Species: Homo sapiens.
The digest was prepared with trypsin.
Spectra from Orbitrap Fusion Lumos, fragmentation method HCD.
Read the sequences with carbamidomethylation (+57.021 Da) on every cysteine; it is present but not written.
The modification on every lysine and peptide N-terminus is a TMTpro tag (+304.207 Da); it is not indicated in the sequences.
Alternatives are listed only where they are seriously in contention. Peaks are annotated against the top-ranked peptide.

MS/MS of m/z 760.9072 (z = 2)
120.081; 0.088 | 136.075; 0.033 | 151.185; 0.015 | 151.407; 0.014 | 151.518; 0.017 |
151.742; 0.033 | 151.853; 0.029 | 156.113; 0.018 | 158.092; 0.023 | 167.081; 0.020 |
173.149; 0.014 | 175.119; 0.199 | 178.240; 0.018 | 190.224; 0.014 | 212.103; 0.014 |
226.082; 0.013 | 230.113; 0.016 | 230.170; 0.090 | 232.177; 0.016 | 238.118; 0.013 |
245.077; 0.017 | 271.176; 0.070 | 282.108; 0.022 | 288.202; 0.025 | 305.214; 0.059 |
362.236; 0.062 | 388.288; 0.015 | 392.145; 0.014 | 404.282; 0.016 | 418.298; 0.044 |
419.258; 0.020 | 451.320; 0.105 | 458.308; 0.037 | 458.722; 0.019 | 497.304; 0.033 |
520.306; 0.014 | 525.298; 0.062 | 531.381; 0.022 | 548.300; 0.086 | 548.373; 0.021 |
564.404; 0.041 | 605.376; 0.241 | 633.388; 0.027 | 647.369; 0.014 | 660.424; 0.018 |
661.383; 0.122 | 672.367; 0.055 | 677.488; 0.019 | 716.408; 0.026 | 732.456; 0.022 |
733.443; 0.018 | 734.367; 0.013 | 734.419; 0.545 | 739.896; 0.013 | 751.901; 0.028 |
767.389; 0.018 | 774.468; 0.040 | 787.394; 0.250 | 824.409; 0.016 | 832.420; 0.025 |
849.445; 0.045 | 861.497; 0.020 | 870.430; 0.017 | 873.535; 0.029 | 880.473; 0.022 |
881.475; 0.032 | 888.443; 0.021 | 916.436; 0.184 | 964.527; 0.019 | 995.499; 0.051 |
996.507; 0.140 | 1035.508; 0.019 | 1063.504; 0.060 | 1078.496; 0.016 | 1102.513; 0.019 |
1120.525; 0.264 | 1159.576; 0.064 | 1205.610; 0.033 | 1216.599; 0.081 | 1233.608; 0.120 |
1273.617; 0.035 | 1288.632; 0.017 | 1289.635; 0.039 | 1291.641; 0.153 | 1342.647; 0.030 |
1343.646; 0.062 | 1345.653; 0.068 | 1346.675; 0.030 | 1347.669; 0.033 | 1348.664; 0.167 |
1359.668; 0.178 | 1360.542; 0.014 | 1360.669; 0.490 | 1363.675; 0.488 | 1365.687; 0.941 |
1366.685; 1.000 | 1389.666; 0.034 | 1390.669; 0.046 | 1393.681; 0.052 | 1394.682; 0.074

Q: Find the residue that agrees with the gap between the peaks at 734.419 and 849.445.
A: The gap is 115.026, which matches aspartate (D), residue mass 115.027.

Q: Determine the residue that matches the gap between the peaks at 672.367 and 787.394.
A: The residue matching the gap of 115.027 is aspartate (D), residue mass 115.027.

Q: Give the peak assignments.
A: 175.119 y1 | 288.202 y2 | 458.308 y4 | 605.376 y5 | 734.419 y6 | 849.445 y7 | 996.507 y8 | 1159.576 y9 | 362.236 b1 | 525.298 b2 | 672.367 b3 | 787.394 b4 | 916.436 b5 | 1063.504 b6 | 1120.525 b7 | 1233.608 b8 | 158.092 y1-17 | 271.176 y2-17 | 716.408 y6-18 | 832.420 y7-17 | 1102.513 b7-18 | 497.304 a2 | 888.443 a5 | 1035.508 a6 | 1205.610 a8 | 751.901 p-18^2+ | 392.145 FDE internal | 120.081 imm(F) | 136.075 imm(Y) | 305.214 cleaved tag

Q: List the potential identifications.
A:
#1 GYFDEFGIIR (0.99)

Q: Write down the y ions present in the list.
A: y1, y2, y4, y5, y6, y7, y8 and y9.

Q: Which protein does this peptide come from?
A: Glucose-6-phosphate 1-dehydrogenase (G6PD, P11413), residues 248 to 257.

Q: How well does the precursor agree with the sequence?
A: Theoretical m/z 760.9071; mass error +0.2 ppm.